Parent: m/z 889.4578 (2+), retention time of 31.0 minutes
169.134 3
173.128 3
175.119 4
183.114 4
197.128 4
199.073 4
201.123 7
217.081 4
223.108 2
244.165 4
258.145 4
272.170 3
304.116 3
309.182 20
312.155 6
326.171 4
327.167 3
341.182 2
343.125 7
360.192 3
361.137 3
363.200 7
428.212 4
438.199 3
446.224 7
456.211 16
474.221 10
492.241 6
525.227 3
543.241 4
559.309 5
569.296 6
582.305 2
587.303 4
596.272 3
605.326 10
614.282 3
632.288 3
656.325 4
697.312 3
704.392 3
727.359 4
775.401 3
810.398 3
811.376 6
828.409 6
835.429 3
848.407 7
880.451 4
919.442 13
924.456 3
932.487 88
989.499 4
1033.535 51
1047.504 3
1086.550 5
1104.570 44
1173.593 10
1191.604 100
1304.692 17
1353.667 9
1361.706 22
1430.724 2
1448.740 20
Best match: ISESGLSATPMVLESTR - 99%
Elemental formula: C74H128N20O28S | Calculated monoisotopic mass: 1776.8928 Da | Backbone bonds with an ion: 14 of 16 | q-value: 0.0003 | Stretches of unproven order: I1-S2, S15-T16
Peak assignments: a2 173.128, y1 175.119, b2-H2O 183.114, internal SE-H2O 199.073, b2 201.123, internal SE 217.081, internal SGL 258.145, internal SES 304.116, b3-H2O 312.155, internal SESG 361.137, y3 363.200, a5 446.224, b5-H2O 456.211, b5 474.221, y4 492.241, a6 559.309, b6-H2O 569.296, b6 587.303, y5 605.326, b7-H2O 656.325, y6 704.392, b8-H2O 727.359, b9-H2O 828.409, y7 835.429, prec-H2O++ 880.451, y8 932.487, y9 1033.535, y10-H2O 1086.550, y10 1104.570, b12 1173.593, y11 1191.604, y12 1304.692, y13 1361.706, y14-H2O 1430.724, y14 1448.740

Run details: Species: Arabidopsis thaliana. Proteins were proteolysed with trypsin.